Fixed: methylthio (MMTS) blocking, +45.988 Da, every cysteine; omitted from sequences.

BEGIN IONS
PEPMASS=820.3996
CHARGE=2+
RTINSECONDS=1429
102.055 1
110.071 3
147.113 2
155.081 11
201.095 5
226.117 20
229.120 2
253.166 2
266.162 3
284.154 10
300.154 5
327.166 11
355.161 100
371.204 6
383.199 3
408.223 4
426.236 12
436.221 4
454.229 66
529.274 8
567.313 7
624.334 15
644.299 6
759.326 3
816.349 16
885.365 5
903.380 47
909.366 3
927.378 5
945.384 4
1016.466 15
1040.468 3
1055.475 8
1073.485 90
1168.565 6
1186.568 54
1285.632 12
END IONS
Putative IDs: {"[Delta:H(2)C(2)]-AGAEVIGISGDDSASHK": "90%"}
Mods: an acetaldehyde adduct on the N-terminus
Monoisotopic mass: 1638.7849 Da
Precursor mass error: -0.2 ppm
Bonds covered: 13 of 16
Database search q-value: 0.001
Stretches of unproven order: A1-G2, S13-A14, S15-H16
Assigned peaks: 147.113 -> y1 +K, 371.204 -> y3 +SH, 529.274 -> y5 +SA, 644.299 -> y6 +D, 759.326 -> y7 +D, 816.349 -> y8 +G, 903.380 -> y9 +S, 1016.466 -> y10 +I, 1073.485 -> y11 +G, 1186.568 -> y12 +I, 1285.632 -> y13 +V, 155.081 -> b2 +[Delta:H(2)C(2)]-AG, 226.117 -> b3 +A, 355.161 -> b4 +E, 454.229 -> b5 +V, 567.313 -> b6 +I, 624.334 -> b7 +G, 266.162 -> y2-H2O, 885.365 -> y9-H2O, 1055.475 -> y11-H2O, 1168.565 -> y12-H2O, 436.221 -> b5-H2O, 327.166 -> a4, 426.236 -> a5, 229.120 -> internal EV, 300.154 -> internal AEV, 102.055 -> imm(E), 110.071 -> imm(H)

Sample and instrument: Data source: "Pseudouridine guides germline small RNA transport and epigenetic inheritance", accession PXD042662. The sample was prepared from Arabidopsis thaliana. Recorded for this sample: extract: anti-GFP immunoprecipitation. The sample was digested using trypsin. The spectra were recorded on Orbitrap Exploris 480.